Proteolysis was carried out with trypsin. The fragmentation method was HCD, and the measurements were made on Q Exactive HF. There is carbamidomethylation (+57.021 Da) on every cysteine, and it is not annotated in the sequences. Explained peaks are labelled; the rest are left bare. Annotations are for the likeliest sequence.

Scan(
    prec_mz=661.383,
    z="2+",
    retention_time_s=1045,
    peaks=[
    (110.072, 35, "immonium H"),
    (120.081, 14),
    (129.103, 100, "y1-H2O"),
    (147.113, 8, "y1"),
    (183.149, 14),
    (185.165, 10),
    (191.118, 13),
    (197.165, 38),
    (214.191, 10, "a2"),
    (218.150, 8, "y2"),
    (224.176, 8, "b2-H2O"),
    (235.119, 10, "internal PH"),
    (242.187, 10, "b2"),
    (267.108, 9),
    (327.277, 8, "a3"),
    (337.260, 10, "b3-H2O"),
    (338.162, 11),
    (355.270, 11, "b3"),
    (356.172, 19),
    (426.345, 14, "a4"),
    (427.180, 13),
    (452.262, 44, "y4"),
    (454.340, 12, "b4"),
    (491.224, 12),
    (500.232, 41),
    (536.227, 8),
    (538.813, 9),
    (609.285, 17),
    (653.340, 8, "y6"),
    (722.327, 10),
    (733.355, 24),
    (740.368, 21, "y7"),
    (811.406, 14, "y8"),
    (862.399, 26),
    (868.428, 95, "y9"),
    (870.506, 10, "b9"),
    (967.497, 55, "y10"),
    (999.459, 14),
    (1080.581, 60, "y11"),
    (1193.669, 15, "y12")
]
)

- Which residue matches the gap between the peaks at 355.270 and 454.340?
  The spacing of 99.070 matches valine (V), whose residue mass is 99.068.

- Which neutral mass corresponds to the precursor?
  1320.751 Da, obtained as 2 × (m/z − 1.00728).

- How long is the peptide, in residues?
  13 amino acid residues.

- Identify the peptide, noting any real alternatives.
  KILVGASSNPHAK
Confidence: 0.99